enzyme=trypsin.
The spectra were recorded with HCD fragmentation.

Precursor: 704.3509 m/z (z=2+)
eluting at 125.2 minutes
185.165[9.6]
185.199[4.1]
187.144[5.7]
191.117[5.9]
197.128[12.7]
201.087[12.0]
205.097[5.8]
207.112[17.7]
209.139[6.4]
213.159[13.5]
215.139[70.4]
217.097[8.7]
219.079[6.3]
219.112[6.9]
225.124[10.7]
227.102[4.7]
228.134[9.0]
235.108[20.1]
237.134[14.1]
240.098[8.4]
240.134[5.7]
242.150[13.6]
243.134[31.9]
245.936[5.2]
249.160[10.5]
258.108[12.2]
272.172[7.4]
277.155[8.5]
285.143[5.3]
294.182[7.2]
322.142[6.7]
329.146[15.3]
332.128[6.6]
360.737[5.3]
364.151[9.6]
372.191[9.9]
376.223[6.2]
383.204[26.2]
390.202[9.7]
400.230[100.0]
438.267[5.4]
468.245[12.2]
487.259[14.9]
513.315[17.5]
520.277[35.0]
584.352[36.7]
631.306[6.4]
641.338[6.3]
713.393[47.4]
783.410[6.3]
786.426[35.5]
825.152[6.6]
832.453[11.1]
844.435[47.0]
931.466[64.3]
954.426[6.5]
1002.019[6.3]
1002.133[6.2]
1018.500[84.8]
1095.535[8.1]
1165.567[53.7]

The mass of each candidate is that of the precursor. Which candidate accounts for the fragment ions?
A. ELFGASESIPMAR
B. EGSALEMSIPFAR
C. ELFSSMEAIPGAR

Choice C (ELFSSMEAIPGAR).

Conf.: 0.99
What each peak is: 201.09: int(EA) | 207.11: int(FS-CO) | 215.14: a2 | 217.10: int(FS-H2O) | 219.08: int(SM) | 225.12: b2-H2O | 235.11: int(FS) | 243.13: b2 | 322.14: int(FSS) | 332.13: int(MEA) | 372.19: b3-H2O | 383.20: y4-NH3 | 390.20: b3 | 400.23: y4 | 513.32: y5 | 584.35: y6 | 713.39: y7 | 844.44: y8 | 931.47: y9 | 1018.50: y10 | 1165.57: y11